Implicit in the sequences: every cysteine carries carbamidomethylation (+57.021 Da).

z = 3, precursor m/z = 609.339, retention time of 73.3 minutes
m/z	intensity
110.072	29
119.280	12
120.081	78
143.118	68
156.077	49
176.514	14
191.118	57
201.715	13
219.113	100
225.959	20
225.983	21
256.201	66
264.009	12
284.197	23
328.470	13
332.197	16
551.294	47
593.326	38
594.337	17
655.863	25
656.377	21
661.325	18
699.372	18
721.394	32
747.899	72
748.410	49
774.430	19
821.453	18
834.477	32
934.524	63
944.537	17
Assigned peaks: 156.077 [y1+ +H], 551.294 [y5+], 721.394 [y7+ +GL], 834.477 [y8+ +L], 655.863 [y12++], 699.372 [y13++ +S], 747.899 [y14++ +P], 219.113 [b2+ +FA], 332.197 [b3+ +L], 191.118 [a2+], 284.197 [internal-ILG], 661.325 [internal-PSPEHI], 110.072 [immonium H], 120.081 [immonium F]
ID: FALPSPEHILGLPIGQH (99%)
Monoisotopic mass: 1824.9887 Da
Intensity explained: 55%
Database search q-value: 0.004
Order taken from the database: F1-A2, P6-I9, G11-L12, P13-Q16

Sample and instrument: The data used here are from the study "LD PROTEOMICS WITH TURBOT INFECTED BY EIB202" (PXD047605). In terms of species, the sample is from Scophthalmus maximus. The sample: material: liver lipid droplets; time: 48 hours post-injection; treatment: PBS injection (control). For digestion, trypsin was used. MS2 spectra: HCD, acquired on Q Exactive HF.